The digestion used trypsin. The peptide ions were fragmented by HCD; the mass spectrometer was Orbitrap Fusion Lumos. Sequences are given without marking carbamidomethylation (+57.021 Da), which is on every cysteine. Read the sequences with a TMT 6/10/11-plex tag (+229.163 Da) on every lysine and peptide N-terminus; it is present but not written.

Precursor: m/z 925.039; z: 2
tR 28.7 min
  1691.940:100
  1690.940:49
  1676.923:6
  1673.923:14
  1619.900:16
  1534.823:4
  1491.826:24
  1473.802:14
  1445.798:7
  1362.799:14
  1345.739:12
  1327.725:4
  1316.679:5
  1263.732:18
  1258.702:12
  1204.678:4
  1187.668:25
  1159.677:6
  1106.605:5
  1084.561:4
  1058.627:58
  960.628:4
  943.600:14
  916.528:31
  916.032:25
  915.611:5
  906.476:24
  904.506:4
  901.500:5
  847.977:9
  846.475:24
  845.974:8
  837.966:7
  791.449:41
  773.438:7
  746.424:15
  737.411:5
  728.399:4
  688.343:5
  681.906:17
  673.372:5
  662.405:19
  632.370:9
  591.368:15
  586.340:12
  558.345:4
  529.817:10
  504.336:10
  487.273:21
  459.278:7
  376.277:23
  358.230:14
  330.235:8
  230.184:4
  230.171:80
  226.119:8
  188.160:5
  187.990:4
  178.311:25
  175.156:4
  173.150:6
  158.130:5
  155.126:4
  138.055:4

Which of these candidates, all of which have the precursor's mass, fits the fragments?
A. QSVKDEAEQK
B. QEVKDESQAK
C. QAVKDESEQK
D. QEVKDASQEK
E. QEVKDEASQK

The answer is E. Compare the matched b and y ions: 9 for A, 19 for B, 9 for C, 17 for D and 22 for E.

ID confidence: 99%
Peak labels:
230.171: intact tag
330.235: a1
358.230: b1
376.277: y1
459.278: a2
487.273: b2
504.336: y2
529.817: b5++
558.345: a3
586.340: b3
591.368: y3
632.370: y7++
662.405: y4
673.372: b8++
681.906: y8++
728.399: b9-H2O++
746.424: y9++
773.438: y5-H2O
791.449: y5
906.476: y6
915.611: a4
916.032: prec-H2O++
916.528: prec-NH3++
943.600: b4
1058.627: b5
1159.677: a6
1187.668: b6
1258.702: b7
1263.732: y7
1327.725: b8-H2O
1345.739: b8
1362.799: y8
1445.798: a9
1473.802: b9